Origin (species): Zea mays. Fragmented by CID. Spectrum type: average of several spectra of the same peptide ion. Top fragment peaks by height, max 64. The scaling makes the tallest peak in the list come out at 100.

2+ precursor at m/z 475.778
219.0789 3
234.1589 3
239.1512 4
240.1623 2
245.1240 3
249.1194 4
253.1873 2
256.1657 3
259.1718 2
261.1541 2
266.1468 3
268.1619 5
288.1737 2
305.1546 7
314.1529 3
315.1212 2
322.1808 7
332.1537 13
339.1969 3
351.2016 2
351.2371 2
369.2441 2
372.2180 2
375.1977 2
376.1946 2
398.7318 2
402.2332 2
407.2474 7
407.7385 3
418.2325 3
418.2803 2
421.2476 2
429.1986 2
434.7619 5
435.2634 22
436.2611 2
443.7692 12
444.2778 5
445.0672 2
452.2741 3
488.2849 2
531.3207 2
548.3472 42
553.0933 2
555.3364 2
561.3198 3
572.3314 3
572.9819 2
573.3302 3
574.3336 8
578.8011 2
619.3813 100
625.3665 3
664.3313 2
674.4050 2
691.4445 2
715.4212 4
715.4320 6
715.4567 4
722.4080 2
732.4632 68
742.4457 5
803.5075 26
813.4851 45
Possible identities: {"M(ox)ALAILFR": 0.99}
Modifications: oxidation on M1
Chemical formula: C44H75N11O10S
Calculated mass: 949.5419 Da
Bond coverage: 6 of 7
Fragment assignments:
219.0789 3 b2
234.1589 3 ?
239.1512 4 ?
240.1623 2 ?
245.1240 3 ?
249.1194 4 ?
253.1873 2 ?
256.1657 3 ALA internal
259.1718 2 ?
261.1541 2 LF internal
266.1468 3 ?
268.1619 5 b3-CH4SO
288.1737 2 ?
305.1546 7 y2-NH3
314.1529 3 b3-H2O
315.1212 2 ?
322.1808 7 y2
332.1537 13 b3
339.1969 3 b4-CH4SO
351.2016 2 ?
351.2371 2 ?
369.2441 2 ALAI internal
372.2180 2 ?
375.1977 2 ?
376.1946 2 ?
398.7318 2 ?
402.2332 2 ?
407.2474 7 ?
407.7385 3 ?
418.2325 3 y3-NH3
418.2803 2 ?
421.2476 2 ?
429.1986 2 ?
434.7619 5 ?
435.2634 22 y3
436.2611 2 y3 isotope
443.7692 12 precursor-CH4SO^2
444.2778 5 precursor-CH4SO^2 isotope
445.0672 2 ?
452.2741 3 b5-CH4SO
488.2849 2 ?
531.3207 2 y4-NH3
548.3472 42 y4
553.0933 2 ?
555.3364 2 ?
561.3198 3 ?
572.3314 3 ?
572.9819 2 ?
573.3302 3 ?
574.3336 8 ?
578.8011 2 ?
619.3813 100 y5
625.3665 3 ?
664.3313 2 ?
674.4050 2 ?
691.4445 2 ?
715.4212 4 ?
715.4320 6 y6-NH3
715.4567 4 ?
722.4080 2 ?
732.4632 68 y6
742.4457 5 ?
803.5075 26 y7
813.4851 45 ?